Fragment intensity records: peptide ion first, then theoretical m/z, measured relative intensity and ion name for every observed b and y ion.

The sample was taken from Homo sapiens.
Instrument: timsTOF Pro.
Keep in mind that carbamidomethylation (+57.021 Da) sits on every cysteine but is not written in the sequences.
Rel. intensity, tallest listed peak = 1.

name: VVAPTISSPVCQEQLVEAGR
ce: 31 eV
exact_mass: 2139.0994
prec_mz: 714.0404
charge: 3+
mz: [199.144, 232.140, 266.148, 270.181, 303.178, 432.220, 468.282, 531.289, 581.366, 595.285, 644.373, 644.819, 668.398, 693.346, 755.430, 772.431, 780.378, 836.920, 852.483, 887.444, 901.474, 935.970, 951.551, 1029.532, 1189.563, 1288.631, 1368.683, 1385.684]
y: [0.24, 0.60, 0.77, 0.65, 0.38, 0.39, 0.35, 1.00, 0.50, 0.62, 0.37, 0.59, 0.40, 0.67, 0.27, 0.61, 0.53, 0.38, 0.18, 0.28, 0.29, 0.36, 0.32, 0.50, 0.56, 0.09, 0.19, 0.22]
label: ["b(2)", "y(2)", "y(5)²⁺", "b(3)", "y(3)", "y(4)", "b(5)", "y(5)", "b(6)", "y(10)²⁺", "y(6)", "y(11)²⁺", "b(7)", "y(12)²⁺", "b(8)", "y(7)", "y(14)²⁺", "y(15)²⁺", "b(9)", "y(16)²⁺", "y(8)", "y(17)²⁺", "b(10)", "y(9)", "y(10)", "y(11)", "b(13)", "y(12)"]

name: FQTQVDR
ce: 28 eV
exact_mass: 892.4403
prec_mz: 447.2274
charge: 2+
mz: [290.146, 389.214, 505.241, 517.273, 618.321, 746.379]
y: [0.09, 0.32, 0.28, 0.27, 1.00, 0.32]
label: ["y(2)", "y(3)", "b(4)", "y(4)", "y(5)", "y(6)"]

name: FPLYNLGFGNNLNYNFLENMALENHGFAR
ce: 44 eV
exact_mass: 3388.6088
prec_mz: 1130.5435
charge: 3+
mz: [358.213, 393.224, 450.246, 472.241, 521.276, 573.280, 587.305, 635.319, 694.822, 701.348, 748.403, 805.424, 830.390, 943.474, 1009.514, 1014.512, 1145.552, 1191.058, 1259.595, 1321.614, 1388.638, 1501.722]
y: [0.66, 0.48, 0.91, 0.96, 0.39, 0.52, 0.58, 0.39, 0.60, 1.00, 0.76, 0.08, 0.82, 0.42, 0.57, 0.51, 0.45, 0.40, 0.42, 0.42, 0.33, 0.40]
label: ["b(3)", "y(3)", "y(4)", "y(8)²⁺", "b(4)", "y(10)²⁺", "y(5)", "b(5)", "y(12)²⁺", "y(6)", "b(6)", "b(7)", "y(7)", "y(8)", "b(9)", "y(9)", "y(10)", "y(20)²⁺", "y(11)", "y(23)²⁺", "y(12)", "y(13)"]

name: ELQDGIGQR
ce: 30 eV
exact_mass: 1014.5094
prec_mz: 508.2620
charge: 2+
mz: [303.178, 360.199, 473.283, 530.305, 645.331, 773.390]
y: [0.46, 1.00, 0.91, 0.93, 0.63, 0.46]
label: ["y(2)", "y(3)", "y(4)", "y(5)", "y(6)", "y(7)"]

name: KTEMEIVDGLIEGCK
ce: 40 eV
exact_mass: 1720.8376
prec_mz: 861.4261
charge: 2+
mz: [359.193, 364.165, 493.208, 606.292, 619.276, 732.360, 776.397, 891.424, 990.492, 1103.577, 1232.619, 1363.660]
y: [1.00, 0.75, 0.74, 0.99, 0.66, 0.34, 0.93, 0.51, 0.62, 0.25, 0.39, 0.68]
label: ["b(3)", "y(3)", "y(4)", "y(5)", "b(5)", "b(6)", "y(7)", "y(8)", "y(9)", "y(10)", "y(11)", "y(12)"]

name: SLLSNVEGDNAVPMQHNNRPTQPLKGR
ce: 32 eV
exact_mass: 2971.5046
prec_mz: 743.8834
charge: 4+
mz: [314.207, 401.239, 515.282, 614.351, 640.863, 709.392, 838.942, 887.468, 915.442, 937.002, 972.521, 1029.485, 1087.056, 1100.522, 1115.567]
y: [0.24, 0.63, 0.42, 0.40, 0.52, 0.64, 0.61, 1.00, 0.35, 0.49, 0.55, 0.41, 0.05, 0.31, 0.67]
label: ["b(3)", "b(4)", "b(5)", "b(6)", "y(11)²⁺", "y(12)²⁺", "y(14)²⁺", "y(15)²⁺", "b(9)", "y(16)²⁺", "y(17)²⁺", "b(10)", "y(19)²⁺", "b(11)", "y(20)²⁺"]

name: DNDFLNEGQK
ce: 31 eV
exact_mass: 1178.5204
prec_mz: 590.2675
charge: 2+
mz: [275.171, 332.193, 345.104, 461.235, 492.173, 575.278, 688.362, 835.431, 950.458]
y: [0.49, 0.63, 0.78, 0.34, 0.74, 1.00, 0.46, 0.39, 0.50]
label: ["y(2)", "y(3)", "b(3)", "y(4)", "b(4)", "y(5)", "y(6)", "y(7)", "y(8)"]

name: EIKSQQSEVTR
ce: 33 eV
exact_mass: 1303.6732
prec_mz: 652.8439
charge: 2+
mz: [375.235, 591.310, 719.368, 847.427, 934.459, 1062.554]
y: [0.85, 1.00, 0.50, 0.61, 0.58, 0.80]
label: ["y(3)", "y(5)", "y(6)", "y(7)", "y(8)", "y(9)"]

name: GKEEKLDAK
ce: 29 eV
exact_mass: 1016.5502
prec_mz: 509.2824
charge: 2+
mz: [315.166, 444.209, 446.261, 572.304, 574.356, 685.388, 703.398, 800.415]
y: [0.42, 0.35, 0.49, 0.38, 0.77, 0.32, 1.00, 0.78]
label: ["b(3)", "b(4)", "y(4)", "b(5)", "y(5)", "b(6)", "y(6)", "b(7)"]

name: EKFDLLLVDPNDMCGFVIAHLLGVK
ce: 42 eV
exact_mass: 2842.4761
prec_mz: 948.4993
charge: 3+
mz: [303.203, 405.213, 416.287, 529.371, 633.324, 657.374, 666.430, 722.894, 737.467, 746.408, 837.429, 850.551, 859.492, 885.955, 943.469, 947.939, 949.619, 958.561, 993.003, 1049.545, 1073.588, 1106.087, 1153.709, 1162.629, 1214.606, 1293.677, 1313.740]
y: [0.82, 0.47, 0.66, 0.36, 0.26, 0.41, 0.43, 0.83, 0.54, 0.51, 0.51, 0.38, 0.34, 0.62, 0.71, 0.66, 0.43, 0.29, 0.47, 0.64, 0.62, 0.36, 0.57, 0.37, 0.54, 1.00, 0.32]
label: ["y(3)", "b(3)", "y(4)", "y(5)", "b(5)", "y(12)²⁺", "y(6)", "y(13)²⁺", "y(7)", "b(6)", "y(15)²⁺", "y(8)", "b(7)", "y(16)²⁺", "y(17)²⁺", "b(16)²⁺", "y(9)", "b(8)", "y(18)²⁺", "y(19)²⁺", "b(9)", "y(20)²⁺", "y(11)", "y(21)²⁺", "b(21)²⁺", "y(23)²⁺", "y(12)"]

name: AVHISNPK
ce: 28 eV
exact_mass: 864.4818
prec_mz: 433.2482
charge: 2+
mz: [244.166, 308.172, 358.208, 445.241, 508.288, 558.325, 695.383]
y: [0.94, 0.44, 0.59, 0.57, 0.43, 0.30, 1.00]
label: ["y(2)", "b(3)", "y(3)", "y(4)", "b(5)", "y(5)", "y(6)"]